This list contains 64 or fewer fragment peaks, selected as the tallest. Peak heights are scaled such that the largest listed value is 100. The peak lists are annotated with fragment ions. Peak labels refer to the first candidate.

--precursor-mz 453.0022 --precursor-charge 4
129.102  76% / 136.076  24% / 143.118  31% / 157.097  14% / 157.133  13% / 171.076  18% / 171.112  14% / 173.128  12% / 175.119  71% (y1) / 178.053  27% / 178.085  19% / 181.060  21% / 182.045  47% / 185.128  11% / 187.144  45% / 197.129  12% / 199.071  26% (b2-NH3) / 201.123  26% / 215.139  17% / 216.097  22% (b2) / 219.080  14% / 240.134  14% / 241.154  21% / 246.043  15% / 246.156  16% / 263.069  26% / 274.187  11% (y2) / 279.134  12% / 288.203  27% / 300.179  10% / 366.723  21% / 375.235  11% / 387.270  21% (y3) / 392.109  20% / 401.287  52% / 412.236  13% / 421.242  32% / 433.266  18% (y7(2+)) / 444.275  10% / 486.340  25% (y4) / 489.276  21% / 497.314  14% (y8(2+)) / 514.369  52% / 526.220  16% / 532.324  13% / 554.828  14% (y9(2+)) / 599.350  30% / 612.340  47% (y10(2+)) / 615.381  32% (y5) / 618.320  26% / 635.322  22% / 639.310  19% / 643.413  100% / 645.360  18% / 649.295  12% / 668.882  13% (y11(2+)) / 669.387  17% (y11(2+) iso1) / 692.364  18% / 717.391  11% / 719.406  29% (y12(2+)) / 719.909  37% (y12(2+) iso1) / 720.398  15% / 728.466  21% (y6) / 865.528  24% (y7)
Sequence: SQGVTIDDKHLEVIVR (99%)
Formula: C78H133N23O26; Theoretical neutral mass: 1807.9792 Da; Intensity explained: 28%; Bond coverage: 13 of 15; Precursor neutral mass: 1807.980 Da; Order not fixed by the main ion series: S1-Q2, G3-V4

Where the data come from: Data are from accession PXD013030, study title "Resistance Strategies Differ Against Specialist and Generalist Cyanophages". Experimental condition: organism: Synechococcus; treatment: cyanophage infection. Digestion protease: trypsin. Peptides were fragmented with HCD and the spectra were recorded on Q Exactive.